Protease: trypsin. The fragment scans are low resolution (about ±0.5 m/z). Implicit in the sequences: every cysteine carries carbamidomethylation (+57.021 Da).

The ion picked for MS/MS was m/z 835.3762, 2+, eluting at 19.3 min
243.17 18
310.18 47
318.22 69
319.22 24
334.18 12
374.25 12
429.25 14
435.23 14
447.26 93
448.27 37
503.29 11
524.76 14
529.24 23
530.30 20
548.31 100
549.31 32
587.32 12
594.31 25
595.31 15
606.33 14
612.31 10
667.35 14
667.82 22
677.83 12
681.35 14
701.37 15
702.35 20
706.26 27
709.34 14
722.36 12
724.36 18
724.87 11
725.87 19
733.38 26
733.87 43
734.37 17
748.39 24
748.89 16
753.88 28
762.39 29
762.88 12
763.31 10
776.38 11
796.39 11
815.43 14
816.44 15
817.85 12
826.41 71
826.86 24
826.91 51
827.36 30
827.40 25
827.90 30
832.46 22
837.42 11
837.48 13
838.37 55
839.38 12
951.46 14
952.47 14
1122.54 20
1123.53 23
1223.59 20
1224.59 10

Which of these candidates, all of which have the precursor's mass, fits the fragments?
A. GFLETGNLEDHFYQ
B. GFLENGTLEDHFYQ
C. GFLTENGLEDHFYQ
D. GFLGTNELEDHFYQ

GFLETGNLEDHFYQ (A). Per candidate, the matched b and y ions number 14 for A, 12 for B, 11 for C and 9 for D.

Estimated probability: 0.99
Identified fragments:
y2: 310.18
y4: 594.31
y5: 709.34
y6: 838.37
y7: 951.46
y9: 1122.54
y10: 1223.59
y10²⁺: 612.31
y12²⁺: 733.38
b3: 318.22
b4: 447.26
b5: 548.31
b8: 832.46
b4-H2O: 429.25
b6-H2O: 587.32
b7-H2O: 701.37
b7-NH3: 702.35
b8-NH3: 815.43
prec-H2O²⁺: 826.41
b4 M+1: 448.27
b5 M+1: 549.31
y6 M+1: 839.38
y10 M+1: 1224.59